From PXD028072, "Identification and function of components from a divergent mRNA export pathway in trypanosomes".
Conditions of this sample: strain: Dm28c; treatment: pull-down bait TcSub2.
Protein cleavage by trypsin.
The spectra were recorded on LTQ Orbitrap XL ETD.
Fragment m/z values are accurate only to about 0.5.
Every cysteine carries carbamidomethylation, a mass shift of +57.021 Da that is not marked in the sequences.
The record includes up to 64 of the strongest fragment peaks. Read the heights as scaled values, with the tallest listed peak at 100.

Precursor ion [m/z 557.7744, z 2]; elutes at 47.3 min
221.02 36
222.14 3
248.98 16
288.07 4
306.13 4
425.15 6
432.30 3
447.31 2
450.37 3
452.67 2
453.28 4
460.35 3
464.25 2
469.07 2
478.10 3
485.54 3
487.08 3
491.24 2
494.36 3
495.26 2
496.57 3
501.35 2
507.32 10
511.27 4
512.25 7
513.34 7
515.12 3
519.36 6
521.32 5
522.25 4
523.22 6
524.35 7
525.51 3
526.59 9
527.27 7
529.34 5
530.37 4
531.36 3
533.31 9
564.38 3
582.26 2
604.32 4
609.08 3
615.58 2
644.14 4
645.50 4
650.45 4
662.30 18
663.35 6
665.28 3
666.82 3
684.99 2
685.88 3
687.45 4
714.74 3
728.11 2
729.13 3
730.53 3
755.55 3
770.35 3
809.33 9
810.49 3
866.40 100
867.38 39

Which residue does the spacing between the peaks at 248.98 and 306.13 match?
Observed difference: 57.15. Matching residue: glycine (G). Residue mass: 57.02.

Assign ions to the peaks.
221.02: a2 | 248.98: b2 | 288.07: b3-H2O | 306.13: b3 | 425.15: a4 | 432.30: y4 | 453.28: b4 | 507.32: y9^2 | 533.31: y5 | 582.26: b5 | 662.30: y6 | 663.35: y6 isotope | 665.28: b6-H2O | 809.33: y7 | 810.49: y7 isotope | 866.40: y8 | 867.38: y8 isotope

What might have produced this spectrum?
TFGFETAVDK - 0.99

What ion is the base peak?
The ion y8 accounts for m/z 866.40: the last 8 residues (GFETAVDK), charge 1+.

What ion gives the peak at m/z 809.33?
m/z 809.33, ion y7, the last 7 residues (FETAVDK), charge 1+.

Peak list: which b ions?
b2, b3, b4 and b5.